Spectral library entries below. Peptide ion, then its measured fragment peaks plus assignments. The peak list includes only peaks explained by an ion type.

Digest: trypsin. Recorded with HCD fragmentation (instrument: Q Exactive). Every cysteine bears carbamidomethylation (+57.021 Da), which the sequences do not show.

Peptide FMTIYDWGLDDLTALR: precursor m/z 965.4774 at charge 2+
136.08 : 20 "imm Y"
159.09 : 19 "imm W"
175.12 : 32 "y1"
187.14 : 48 "internal TI-CO"
197.13 : 10 "internal TI-H2O"
215.08 : 12 "internal MT-H2O"
215.14 : 27 "internal TI"
233.10 : 13 "internal MT"
251.12 : 76 "a2"
279.12 : 83 "b2"
286.14 : 20 "internal GLD"
288.20 : 10 "y2"
359.24 : 12 "y3"
362.15 : 95 "b3-H2O"
380.16 : 73 "b3"
460.29 : 16 "y4"
475.24 : 19 "b4-H2O"
573.37 : 54 "y5"
688.40 : 42 "y6"
803.42 : 27 "y7"
916.51 : 19 "y8"
973.53 : 100 "y9"
1159.61 : 89 "y10"
1274.64 : 70 "y11"
1437.70 : 84 "y12"
1438.70 : 98 "y12 iso1"
1550.78 : 16 "y13"
1551.79 : 20 "y13 iso1"
1651.83 : 15 "y14"
1652.83 : 23 "y14 iso1"
ID confidence: 0.99

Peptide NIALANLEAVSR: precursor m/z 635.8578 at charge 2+
102.06 : 3 "imm E"
157.13 : 9 "internal IA-CO"
175.12 : 11 "y1"
185.13 : 9 "internal IA"
186.09 : 4 "internal AN"
200.14 : 100 "a2"
211.11 : 4 "b2-NH3"
228.13 : 60 "b2"
256.16 : 3 "internal ALA"
262.15 : 6 "y2"
271.18 : 3 "a3"
282.14 : 6 "b3-NH3"
299.17 : 41 "b3"
370.21 : 3 "internal ALAN"
412.25 : 3 "b4"
432.26 : 11 "y4"
561.30 : 11 "y5"
674.38 : 7 "y6"
788.42 : 20 "y7"
859.46 : 39 "y8"
972.54 : 28 "y9"
1043.58 : 52 "y10"
ID confidence: 0.99

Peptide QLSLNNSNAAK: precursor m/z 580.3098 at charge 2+
84.08 : 11 "imm K-NH3"
86.10 : 100 "imm L/I"
87.06 : 5 "imm N"
129.10 : 16 "y1-H2O"
130.09 : 8 "y1-NH3"
147.11 : 18 "y1"
201.12 : 34 "y2-NH3"
218.15 : 14 "y2"
225.12 : 6 "b2-NH3"
228.13 : 5 "internal LN"
289.19 : 7 "y3"
294.14 : 4 "y6-NH3++"
312.16 : 14 "b3-NH3"
315.17 : 3 "internal SLN"
403.23 : 6 "y4"
490.26 : 14 "y5"
587.28 : 4 "y6-NH3"
604.30 : 23 "y6"
701.32 : 15 "y7-NH3"
718.35 : 47 "y7"
831.43 : 4 "y8"
ID confidence: 0.99

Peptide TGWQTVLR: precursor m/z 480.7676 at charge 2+
72.08 : 21 "imm V"
74.06 : 24 "a1"
84.04 : 5 "imm Q-NH3"
86.10 : 41 "imm L/I"
101.07 : 6 "imm Q"
131.08 : 12 "a2"
159.08 : 14 "b2"
159.09 : 100 "imm W"
175.12 : 21 "y1"
201.12 : 4 "internal TV"
216.11 : 6 "internal GW-CO"
244.11 : 8 "internal GW"
271.17 : 4 "y2-NH3"
288.20 : 6 "y2"
315.14 : 4 "internal WQ"
345.16 : 5 "b3"
387.27 : 7 "y3"
488.32 : 29 "y4"
598.37 : 5 "y5-H2O"
599.35 : 12 "y5-NH3"
616.38 : 33 "y5"
802.45 : 7 "y6"
859.48 : 6 "y7"
ID confidence: 0.99

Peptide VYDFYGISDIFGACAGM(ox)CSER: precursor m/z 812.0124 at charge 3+
175.12 : 36 "y1"
204.08 : 18 "internal AC-CO"
205.10 : 23 "internal FG"
232.07 : 16 "internal AC"
235.11 : 15 "internal DF-CO"
235.14 : 71 "a2"
263.10 : 14 "internal DF"
263.14 : 31 "b2"
279.10 : 15 "internal YD"
283.14 : 14 "internal FY-CO"
289.10 : 18 "internal GAC"
311.14 : 16 "internal FY"
316.15 : 21 "internal ISD"
368.16 : 14 "internal FYG"
378.17 : 69 "b3"
391.19 : 21 "y3"
426.17 : 30 "internal YDF"
483.19 : 23 "internal DFYG"
493.68 : 23 "y8++"
497.24 : 14 "a4"
525.23 : 20 "b4"
551.22 : 37 "y4"
691.28 : 72 "y6-CH4SO"
698.26 : 15 "y5"
745.32 : 17 "b6"
755.28 : 100 "y6"
762.32 : 57 "y7-CH4SO"
826.32 : 76 "y7"
858.40 : 19 "b7"
922.35 : 58 "y8-CH4SO"
986.35 : 65 "y8"
993.39 : 18 "y9-CH4SO"
1050.41 : 68 "y10-CH4SO"
1057.39 : 21 "y9"
1060.46 : 21 "b9"
1114.41 : 69 "y10"
1197.48 : 39 "y11-CH4SO"
1261.48 : 40 "y11"
ID confidence: 0.99